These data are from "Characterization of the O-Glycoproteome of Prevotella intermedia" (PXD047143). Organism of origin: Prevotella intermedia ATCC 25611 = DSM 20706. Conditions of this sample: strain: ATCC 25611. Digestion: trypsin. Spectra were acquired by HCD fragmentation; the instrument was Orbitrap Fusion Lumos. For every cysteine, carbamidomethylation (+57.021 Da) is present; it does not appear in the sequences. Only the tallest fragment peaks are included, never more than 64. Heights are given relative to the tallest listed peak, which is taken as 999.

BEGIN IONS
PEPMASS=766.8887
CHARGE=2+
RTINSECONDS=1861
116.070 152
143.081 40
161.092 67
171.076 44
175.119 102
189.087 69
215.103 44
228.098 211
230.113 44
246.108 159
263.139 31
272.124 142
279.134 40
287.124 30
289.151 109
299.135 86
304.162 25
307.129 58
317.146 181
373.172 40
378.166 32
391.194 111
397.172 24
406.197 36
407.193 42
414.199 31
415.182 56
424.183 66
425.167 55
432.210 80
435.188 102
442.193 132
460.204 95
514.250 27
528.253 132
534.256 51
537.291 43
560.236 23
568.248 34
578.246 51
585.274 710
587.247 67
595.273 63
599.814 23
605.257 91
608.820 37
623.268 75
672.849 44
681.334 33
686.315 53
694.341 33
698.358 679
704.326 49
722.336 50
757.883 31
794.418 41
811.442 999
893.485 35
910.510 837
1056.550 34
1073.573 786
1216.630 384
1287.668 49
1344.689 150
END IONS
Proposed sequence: STGAE[Methyl]YVILGHSER, 90%
Formula: C66H105N19O23 | Monoisotopic mass: 1531.7631 Da | Intensity explained: 91% | Bond coverage: 12 of 13 | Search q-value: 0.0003 | Protein match: Triosephosphate isomerase (tpiA, A0A2M8TS90) | Location: 539-552 | Protein's organism: Prevotella intermedia | Observed mass: 1531.763 Da
Marked peaks: 161.092 a2; 171.076 b2-H2O; 175.119 y1; 189.087 b2; 215.103 AE[Methyl] internal; 228.098 b3-H2O; 230.113 TGA internal; 246.108 b3; 263.139 YV internal; 272.124 GAE[Methyl] internal; 279.134 E[Methyl]Y-CO internal; 289.151 a4; 299.135 b4-H2O; 304.162 y2; 307.129 E[Methyl]Y internal; 317.146 b4; 373.172 TGAE[Methyl] internal; 378.166 AE[Methyl]Y internal; 391.194 y3; 406.197 E[Methyl]YV internal; 432.210 a5; 435.188 GAE[Methyl]Y internal; 442.193 b5-H2O; 460.204 b5; 528.253 y4; 537.291 y9²⁺; 568.248 y5-NH3; 585.274 y5; 595.273 a6; 599.814 y10-H2O²⁺; 605.257 b6-H2O; 608.820 y10²⁺; 623.268 b6; 672.849 y12²⁺; 681.334 y6-NH3; 694.341 a7; 698.358 y6; 704.326 b7-H2O; 722.336 b7; 757.883 precursor-H2O²⁺; 794.418 y7-NH3; 811.442 y7; 893.485 y8-NH3; 910.510 y8; 1056.550 y9-NH3; 1073.573 y9; 1216.630 y10; 1287.668 y11; 1344.689 y12